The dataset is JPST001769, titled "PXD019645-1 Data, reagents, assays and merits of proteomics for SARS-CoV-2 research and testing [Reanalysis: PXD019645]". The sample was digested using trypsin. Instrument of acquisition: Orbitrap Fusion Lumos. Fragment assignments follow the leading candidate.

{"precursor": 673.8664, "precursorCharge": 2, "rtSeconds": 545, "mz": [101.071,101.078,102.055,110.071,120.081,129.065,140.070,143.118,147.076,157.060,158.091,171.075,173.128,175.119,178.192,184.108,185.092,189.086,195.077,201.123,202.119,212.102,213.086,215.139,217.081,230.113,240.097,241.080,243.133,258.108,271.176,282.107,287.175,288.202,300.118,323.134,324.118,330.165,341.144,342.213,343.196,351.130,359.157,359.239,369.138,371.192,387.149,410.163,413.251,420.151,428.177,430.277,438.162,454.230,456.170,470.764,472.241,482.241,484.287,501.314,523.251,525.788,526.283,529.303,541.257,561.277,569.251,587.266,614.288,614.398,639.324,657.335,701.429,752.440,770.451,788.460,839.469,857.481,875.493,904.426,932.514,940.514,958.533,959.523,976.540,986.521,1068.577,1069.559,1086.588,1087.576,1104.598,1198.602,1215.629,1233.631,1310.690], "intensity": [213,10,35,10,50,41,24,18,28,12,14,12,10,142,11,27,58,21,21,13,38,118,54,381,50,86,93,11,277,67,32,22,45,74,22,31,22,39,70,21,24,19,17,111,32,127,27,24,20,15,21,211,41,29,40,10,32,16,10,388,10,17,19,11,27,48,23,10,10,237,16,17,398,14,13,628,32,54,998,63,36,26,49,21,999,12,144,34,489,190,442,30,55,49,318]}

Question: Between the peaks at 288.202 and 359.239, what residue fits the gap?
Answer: Gap of 71.037 observed, consistent with residue mass 71.037 for alanine (A).

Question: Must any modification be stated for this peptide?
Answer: No, nothing to report.

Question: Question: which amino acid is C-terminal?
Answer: It is arginine (R).

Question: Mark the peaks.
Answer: [(101.071, "imm(Q)"), (102.055, "imm(E)"), (158.091, "y1-NH3"), (171.075, "internal-TS-H2O"), (173.128, "internal-SL-CO"), (175.119, "y1"), (189.086, "internal-TS"), (201.123, "internal-SL"), (202.119, "internal-QT-CO"), (212.102, "internal-QT-H2O"), (215.139, "a2"), (230.113, "internal-QT"), (240.097, "internal-EQ-H2O"), (243.133, "b2"), (258.108, "internal-EQ"), (271.176, "y2-NH3"), (288.202, "y2"), (341.144, "internal-EQT-H2O"), (342.213, "y3-NH3"), (343.196, "a3"), (359.157, "internal-EQT"), (359.239, "y3"), (371.192, "b3"), (413.251, "y4-NH3"), (430.277, "y4"), (454.230, "b4-H2O"), (472.241, "b4"), (484.287, "y5-NH3"), (501.314, "y5"), (541.257, "b5-H2O"), (614.398, "y6"), (701.429, "y7"), (770.451, "y8-H2O"), (788.460, "y8"), (857.481, "y9-H2O"), (875.493, "y9"), (958.533, "y10-H2O"), (976.540, "y10"), (1086.588, "y11-H2O"), (1087.576, "y11-NH3"), (1104.598, "y11"), (1215.629, "y12-H2O"), (1233.631, "y12")]

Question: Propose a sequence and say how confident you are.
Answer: LEQTSSSLAAALR
Posterior probability: 99%
Other possibilities: -

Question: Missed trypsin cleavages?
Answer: The peptide contains none.